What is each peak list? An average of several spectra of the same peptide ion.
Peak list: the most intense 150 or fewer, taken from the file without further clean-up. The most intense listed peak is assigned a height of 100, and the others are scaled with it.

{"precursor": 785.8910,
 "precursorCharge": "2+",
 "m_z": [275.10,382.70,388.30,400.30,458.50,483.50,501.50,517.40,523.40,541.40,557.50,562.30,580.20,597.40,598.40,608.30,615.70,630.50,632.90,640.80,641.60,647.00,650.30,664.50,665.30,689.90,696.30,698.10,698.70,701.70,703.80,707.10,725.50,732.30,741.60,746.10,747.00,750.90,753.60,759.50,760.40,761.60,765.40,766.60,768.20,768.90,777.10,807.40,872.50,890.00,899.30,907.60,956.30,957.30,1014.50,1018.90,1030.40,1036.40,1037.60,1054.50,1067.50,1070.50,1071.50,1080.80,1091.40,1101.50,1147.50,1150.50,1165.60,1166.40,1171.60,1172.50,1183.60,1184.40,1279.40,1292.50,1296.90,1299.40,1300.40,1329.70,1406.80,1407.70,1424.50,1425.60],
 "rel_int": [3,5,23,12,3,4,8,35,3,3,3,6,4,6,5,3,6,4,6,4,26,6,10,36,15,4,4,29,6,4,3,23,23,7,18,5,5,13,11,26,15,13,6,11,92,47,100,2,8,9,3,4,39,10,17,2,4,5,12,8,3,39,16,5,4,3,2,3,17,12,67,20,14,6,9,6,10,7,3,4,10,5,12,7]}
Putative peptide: ASLQTNYEFELQK
Posterior probability: 99%
Molecular formula: C70H107N17O24
Theoretical neutral mass: 1569.7675 Da
Explained intensity: 49%
Bond coverage: 8 of 12
Species: Schizosaccharomyces pombe
Residues the ladder does not order: A1-S2, N6-E8, Q12-K13
Peak assignments: 275.10 y2, 388.30 y3, 517.40 y4, 664.50 y5, 1070.50 y8, 1171.60 y9, 650.30 y10 2+, 707.10 y11 2+, 400.30 b4, 907.60 b8, 1054.50 b9, 1183.60 b10, 641.60 y10-H2O 2+, 698.10 y11-H2O 2+, 741.60 y12-H2O 2+, 597.40 b6-H2O, 1037.60 b9-NH3, 1165.60 b10-H2O, 1406.80 b12-H2O, 777.10 precursor-H2O 2+, 1071.50 y8 isotope, 1166.40 b10-H2O isotope, 1172.50 y9 isotope, 1184.40 b10 isotope

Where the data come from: The sample originates from Schizosaccharomyces pombe. Fragmentation technique: CID. MS2 resolution: low (0.5 m/z tolerance).